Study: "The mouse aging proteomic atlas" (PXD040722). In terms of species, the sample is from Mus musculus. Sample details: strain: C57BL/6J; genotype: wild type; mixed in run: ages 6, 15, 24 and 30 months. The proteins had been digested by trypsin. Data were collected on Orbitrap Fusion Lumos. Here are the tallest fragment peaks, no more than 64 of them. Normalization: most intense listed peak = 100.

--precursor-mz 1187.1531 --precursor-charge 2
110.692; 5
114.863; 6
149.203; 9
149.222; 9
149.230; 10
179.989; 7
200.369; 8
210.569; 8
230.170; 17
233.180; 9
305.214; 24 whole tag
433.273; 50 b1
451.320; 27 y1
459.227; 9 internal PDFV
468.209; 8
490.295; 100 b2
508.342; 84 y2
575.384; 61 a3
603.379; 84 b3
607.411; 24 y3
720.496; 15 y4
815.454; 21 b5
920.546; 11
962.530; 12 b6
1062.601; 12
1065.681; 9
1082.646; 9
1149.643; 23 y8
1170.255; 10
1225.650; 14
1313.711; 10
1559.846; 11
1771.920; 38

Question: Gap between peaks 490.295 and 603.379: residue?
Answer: Gap 113.084: leucine or isoleucine (L/I), residue mass 113.084.

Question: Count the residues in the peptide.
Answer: 16 amino acid residues.

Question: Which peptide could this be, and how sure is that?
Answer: [+304.2071]-QGIPDFVYGQEDLVGK[+304.2071]
Probability: 99%

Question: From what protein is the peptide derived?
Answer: GDP-D-glucose phosphorylase 1 (Gdpgp1, Q3TLS3), residues 24 to 39.